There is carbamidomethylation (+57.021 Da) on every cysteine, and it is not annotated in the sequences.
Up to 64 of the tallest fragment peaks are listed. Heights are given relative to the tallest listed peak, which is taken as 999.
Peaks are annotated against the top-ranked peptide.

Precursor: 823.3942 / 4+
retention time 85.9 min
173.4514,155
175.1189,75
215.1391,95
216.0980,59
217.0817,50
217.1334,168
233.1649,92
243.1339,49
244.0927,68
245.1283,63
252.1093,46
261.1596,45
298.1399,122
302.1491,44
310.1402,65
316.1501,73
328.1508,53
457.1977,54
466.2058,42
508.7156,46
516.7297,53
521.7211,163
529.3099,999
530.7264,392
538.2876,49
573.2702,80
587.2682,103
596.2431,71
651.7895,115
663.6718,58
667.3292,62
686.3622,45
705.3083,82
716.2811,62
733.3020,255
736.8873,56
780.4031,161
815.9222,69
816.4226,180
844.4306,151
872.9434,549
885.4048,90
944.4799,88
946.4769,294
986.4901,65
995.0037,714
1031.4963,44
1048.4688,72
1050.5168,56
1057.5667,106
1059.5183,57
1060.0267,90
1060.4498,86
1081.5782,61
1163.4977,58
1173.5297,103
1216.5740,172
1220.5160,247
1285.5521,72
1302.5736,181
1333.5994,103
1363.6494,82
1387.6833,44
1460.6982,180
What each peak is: 529.3099 y_5, 995.0037 y_20 2+, 872.9434 y_18 2+, 530.7264 b_9 2+, 946.4769 y_19 2+, 733.3020 b_6, 1302.5736 b_11, 217.1334 int PF-CO, 521.7211 b_9-H2O 2+, 780.4031 y_15 2+, 844.4306 y_17 2+, 651.7895 b_11 2+, 587.2682 b_10 2+, 1173.5297 b_10, 215.1391 int EI-CO, 1060.0267 y_21 2+ isotope, 1060.4498 b_9, 705.3083 a_6, 175.1189 y_1, 1285.5521 b_11-NH3, 596.2431 b_5, 815.9222 y_16 2+, 244.0927 b_2, 310.1402 int PTE-H2O, 986.4901 y_20-NH3 2+, 245.1283 int PF, 716.2811 b_6-NH3, 667.3292 int PTEIEP, 1081.5782 y_11-NH3, 216.0980 a_2, 663.6718 y_20 3+, 1059.5183 y_21 2+, 1050.5168 y_21-H2O 2+, 736.8873 y_14 2+, 457.1977 b_8-H2O 2+, 328.1508 int PTE, 243.1339 int EI, 252.1093 int HN, 686.3622 y_13 2+, 302.1491 y_3-NH3, 466.2058 b_8 2+
Proposed peptides:
* NETHNHPTEIEPFGGASTCLGGAIRDPLSGR (prob. 0.99)
Modified residues: only the fixed ones
Matched intensity: 73%
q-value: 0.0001
Protein's organism: Fusobacterium nucleatum
Residues the ladder does not order: N1-E2, T3-N5, P7-T8, C19-D26, P27-G30

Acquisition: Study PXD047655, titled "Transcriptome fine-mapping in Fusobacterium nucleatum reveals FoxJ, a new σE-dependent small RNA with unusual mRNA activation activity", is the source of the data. Biological source: Fusobacterium nucleatum subsp. nucleatum ATCC 23726. Recorded for this sample: strain: ATCC 23726; material: cells; genome: NZ_CP028109.1. The proteins had been digested by trypsin. Spectra from Orbitrap Fusion, fragmentation method HCD.